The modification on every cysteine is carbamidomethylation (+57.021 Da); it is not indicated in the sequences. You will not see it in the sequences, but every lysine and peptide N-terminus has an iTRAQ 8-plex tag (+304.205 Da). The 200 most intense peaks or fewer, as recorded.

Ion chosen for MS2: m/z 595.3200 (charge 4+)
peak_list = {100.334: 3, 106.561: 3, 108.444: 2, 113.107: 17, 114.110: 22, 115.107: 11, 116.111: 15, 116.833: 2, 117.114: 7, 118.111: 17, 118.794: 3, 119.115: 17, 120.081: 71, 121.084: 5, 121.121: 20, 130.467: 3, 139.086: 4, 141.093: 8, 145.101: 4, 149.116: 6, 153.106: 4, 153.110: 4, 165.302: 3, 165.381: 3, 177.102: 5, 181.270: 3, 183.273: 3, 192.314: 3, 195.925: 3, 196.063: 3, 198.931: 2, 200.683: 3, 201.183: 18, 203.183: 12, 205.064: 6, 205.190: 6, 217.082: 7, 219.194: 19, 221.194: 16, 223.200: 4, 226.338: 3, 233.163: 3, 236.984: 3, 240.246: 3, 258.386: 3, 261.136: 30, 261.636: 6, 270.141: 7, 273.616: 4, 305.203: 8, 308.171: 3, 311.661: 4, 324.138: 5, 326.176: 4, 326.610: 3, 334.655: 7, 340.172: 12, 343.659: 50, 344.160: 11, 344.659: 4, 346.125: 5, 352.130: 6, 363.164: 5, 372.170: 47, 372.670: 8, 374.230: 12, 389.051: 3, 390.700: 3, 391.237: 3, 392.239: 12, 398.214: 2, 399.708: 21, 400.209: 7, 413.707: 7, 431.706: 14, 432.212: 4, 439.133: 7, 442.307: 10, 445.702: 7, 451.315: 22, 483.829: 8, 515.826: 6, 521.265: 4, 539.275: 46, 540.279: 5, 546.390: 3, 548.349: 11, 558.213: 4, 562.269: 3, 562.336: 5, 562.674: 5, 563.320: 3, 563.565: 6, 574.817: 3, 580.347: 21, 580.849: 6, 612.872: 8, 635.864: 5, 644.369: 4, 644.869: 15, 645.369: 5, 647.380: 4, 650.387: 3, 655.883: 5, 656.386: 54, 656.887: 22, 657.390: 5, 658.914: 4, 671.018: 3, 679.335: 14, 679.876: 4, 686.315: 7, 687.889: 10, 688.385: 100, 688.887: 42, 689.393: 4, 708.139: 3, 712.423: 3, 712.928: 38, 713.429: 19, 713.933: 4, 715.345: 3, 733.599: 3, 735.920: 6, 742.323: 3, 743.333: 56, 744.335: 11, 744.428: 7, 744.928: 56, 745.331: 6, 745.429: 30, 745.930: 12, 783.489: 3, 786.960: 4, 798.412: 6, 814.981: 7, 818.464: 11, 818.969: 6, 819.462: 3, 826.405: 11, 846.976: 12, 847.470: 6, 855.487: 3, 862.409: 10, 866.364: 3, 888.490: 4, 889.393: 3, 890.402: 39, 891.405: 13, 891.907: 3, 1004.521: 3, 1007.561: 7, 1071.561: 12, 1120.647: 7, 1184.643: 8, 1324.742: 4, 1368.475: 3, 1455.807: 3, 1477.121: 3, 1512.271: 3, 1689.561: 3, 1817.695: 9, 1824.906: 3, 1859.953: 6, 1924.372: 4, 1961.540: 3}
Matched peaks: 451.315 (y(1)+) | 442.307 (y(2)++) | 515.826 (y(3)++) | 580.347 (y(4)++) | 644.869 (y(5)++) | 688.385 (y(6)++) | 744.928 (y(7)++) | 818.464 (y(8)++) | 846.976 (y(9)++) | 392.239 (b(1)+) | 539.275 (b(2)+) | 686.315 (b(3)+) | 743.333 (b(4)+) | 890.402 (b(5)+) | 483.829 (y(3)-CH4SO++) | 548.349 (y(4)-CH4SO++) | 612.872 (y(5)-CH4SO++) | 635.864 (y(5)-H2O++) | 656.386 (y(6)-CH4SO++) | 679.876 (y(6)-NH3++) | 712.928 (y(7)-CH4SO++) | 735.920 (y(7)-H2O++) | 814.981 (y(9)-CH4SO++) | 521.265 (b(2)-H2O+) | 679.335 (b(4)-CH4SO+) | 826.405 (b(5)-CH4SO+) | 715.345 (a(4)+) | 862.409 (a(5)+) | 346.125 (internal SEE) | 352.130 (internal M(ox)GF) | 113.107 (reporter) | 114.110 (reporter) | 115.107 (reporter) | 116.111 (reporter) | 117.114 (reporter) | 118.111 (reporter) | 119.115 (reporter) | 121.121 (reporter) | 540.279 (b(2)+ iso1) | 580.849 (y(4)++ iso1) | 645.369 (y(5)++ iso1) | 656.887 (y(6)-CH4SO++ iso1) | 657.390 (y(6)-CH4SO++ iso2) | 688.887 (y(6)++ iso1) | 689.393 (y(6)++ iso2) | 713.429 (y(7)-CH4SO++ iso1) | 713.933 (y(7)-CH4SO++ iso2) | 744.335 (b(4)+ iso1) | 745.331 (b(4)+ iso2) | 745.429 (y(7)++ iso1) | 745.930 (y(7)++ iso2) | 818.969 (y(8)++ iso1) | 819.462 (y(8)++ iso2) | 847.470 (y(9)++ iso1) | 891.405 (b(5)+ iso1)
ID: SM(ox)M(ox)GFISEEM(ox)KK
Match confidence: secure, 99%
Modified residues: oxidation on M2, oxidation on M3 and oxidation on M10 | Calculated monoisotopic mass: 2377.2460 Da | Precursor error: +2.1 ppm | Matched intensity: 55% | Neutral mass: 2377.251 Da | Residues the ladder does not order: none

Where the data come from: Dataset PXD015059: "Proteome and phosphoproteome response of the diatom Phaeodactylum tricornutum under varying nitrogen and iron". The sample material stems from Phaeodactylum tricornutum. The sample: material: cells; fraction: fraction 1. Instrument used: LTQ Orbitrap Velos.